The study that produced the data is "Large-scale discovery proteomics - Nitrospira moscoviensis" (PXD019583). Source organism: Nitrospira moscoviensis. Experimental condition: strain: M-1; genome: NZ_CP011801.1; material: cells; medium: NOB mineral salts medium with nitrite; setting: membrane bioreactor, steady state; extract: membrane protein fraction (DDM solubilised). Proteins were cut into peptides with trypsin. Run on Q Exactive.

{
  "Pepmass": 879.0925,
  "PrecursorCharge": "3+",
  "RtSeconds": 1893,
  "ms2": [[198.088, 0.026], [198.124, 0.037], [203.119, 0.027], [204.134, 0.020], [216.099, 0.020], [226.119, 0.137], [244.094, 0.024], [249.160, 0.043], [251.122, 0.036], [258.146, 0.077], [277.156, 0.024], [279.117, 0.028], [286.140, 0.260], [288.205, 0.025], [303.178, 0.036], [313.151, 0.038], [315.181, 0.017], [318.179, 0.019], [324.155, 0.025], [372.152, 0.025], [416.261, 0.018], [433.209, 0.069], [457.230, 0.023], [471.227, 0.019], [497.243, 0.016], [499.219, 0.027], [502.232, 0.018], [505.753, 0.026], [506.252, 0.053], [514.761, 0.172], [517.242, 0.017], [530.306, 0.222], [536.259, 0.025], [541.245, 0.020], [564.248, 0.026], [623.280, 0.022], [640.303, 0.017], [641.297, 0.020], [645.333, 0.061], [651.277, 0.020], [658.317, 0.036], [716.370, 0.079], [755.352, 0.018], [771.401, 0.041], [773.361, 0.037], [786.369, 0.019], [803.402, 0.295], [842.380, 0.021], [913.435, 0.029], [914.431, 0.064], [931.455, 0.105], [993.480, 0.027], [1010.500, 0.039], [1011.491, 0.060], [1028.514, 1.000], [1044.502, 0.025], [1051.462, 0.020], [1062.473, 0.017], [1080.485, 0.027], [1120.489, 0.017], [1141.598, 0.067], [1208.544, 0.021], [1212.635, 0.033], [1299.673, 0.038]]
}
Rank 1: DGIFMSWKDQQSALPQSADNQLR
ID confidence: 99%
Precursor error: +2.3 ppm
Explained intensity: 85%
Bonds covered: 17 of 22
Observed mass: 2634.256 Da
Fragment matches:
288.205  y2
416.261  y3
530.306  y4
645.333  y5
716.370  y6
803.402  y7
931.455  y8
1028.514  y9
514.761  y9^2+
1141.598  y10
1212.635  y11
1299.673  y12
286.140  b3
433.209  b4
564.248  b5
651.277  b6
1080.485  b9
1208.544  b10
786.369  y7-NH3
914.431  y8-NH3
457.230  y8-H2O^2+
1010.500  y9-H2O
1011.491  y9-NH3
505.753  y9-H2O^2+
506.252  y9-NH3^2+
1062.473  b9-H2O
258.146  a3
536.259  a5
198.088  internal QS-H2O
198.124  internal PQ-CO
216.099  internal QS
226.119  internal PQ
244.094  internal DQ
251.122  internal FM-CO
279.117  internal FM
313.151  internal PQS
315.181  internal WK
318.179  internal GIF
372.152  internal DQQ
499.219  internal PQSAD
517.242  internal SWKD